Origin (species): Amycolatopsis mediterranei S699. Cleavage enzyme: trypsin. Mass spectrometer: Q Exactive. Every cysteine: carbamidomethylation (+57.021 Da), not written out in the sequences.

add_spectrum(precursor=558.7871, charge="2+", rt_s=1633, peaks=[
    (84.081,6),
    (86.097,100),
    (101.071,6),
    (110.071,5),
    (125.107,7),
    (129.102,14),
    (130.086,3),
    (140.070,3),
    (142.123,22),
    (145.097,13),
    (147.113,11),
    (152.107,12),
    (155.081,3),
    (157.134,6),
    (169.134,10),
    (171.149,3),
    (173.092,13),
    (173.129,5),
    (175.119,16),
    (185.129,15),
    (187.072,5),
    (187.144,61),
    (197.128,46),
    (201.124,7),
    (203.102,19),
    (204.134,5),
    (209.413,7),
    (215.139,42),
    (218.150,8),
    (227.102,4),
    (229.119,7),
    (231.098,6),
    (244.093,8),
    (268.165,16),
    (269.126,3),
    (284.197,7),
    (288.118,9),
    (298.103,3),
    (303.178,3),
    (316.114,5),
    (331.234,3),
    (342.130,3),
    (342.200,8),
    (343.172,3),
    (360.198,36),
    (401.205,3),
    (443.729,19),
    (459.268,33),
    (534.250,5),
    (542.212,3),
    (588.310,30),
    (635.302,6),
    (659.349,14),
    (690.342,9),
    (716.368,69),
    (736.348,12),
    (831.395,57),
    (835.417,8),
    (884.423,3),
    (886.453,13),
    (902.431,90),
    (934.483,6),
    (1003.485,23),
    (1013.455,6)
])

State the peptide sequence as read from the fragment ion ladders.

Precursor at m/z 558.7871 and 2+, hence neutral mass 1115.560 Da.

From a start of water plus a proton (19.018), the y ions read from the C-terminal end:
y1 175.119: +156.101 = R
y? 303.178: +128.059 = a gap that could be Q, or A + G
y? 360.198: +57.020 = G
y? 459.268: +99.070 = V
y? 588.310: +129.042 = E
y? 659.349: +71.039 = A
y? 716.368: +57.019 = G
y? 831.395: +115.027 = D
y? 902.431: +71.036 = A
y? 1003.485: +101.054 = T
How far from the last y ion to MH+? 113.08 = L/I

b ions, from the N-terminus, starting at a proton (1.007):
b2 215.139: +214.132 = a gap that could be L/I + T
b? 401.205: +186.066 = a gap that could be W, or A + D, or E + G

What the steps support is LTADGAEVG<128.059>R; they leave the rest open. I and L are not distinguished.

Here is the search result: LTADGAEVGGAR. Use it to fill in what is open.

128.059 = GA (calculated 128.059)
Whole peptide: calculated 1115.557 Da, measured 1115.560.

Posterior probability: 99%
Peak labels:
86.097 imm(L/I)
145.097 int(TA-CO)
155.081 int(TA-H2O)
173.092 int(TA)
175.119 y1
187.072 int(AD)
187.144 a2
197.128 b2-H2O
201.124 int(EV-CO)
215.139 b2
229.119 int(EV)
244.093 int(ADG)
268.165 b3-H2O
288.118 int(TAD)
303.178 y3
343.172 y4-NH3
360.198 y4
401.205 b4
459.268 y5
588.310 y6
659.349 y7
716.368 y8
831.395 y9
884.423 y10-H2O
902.431 y10
1003.485 y11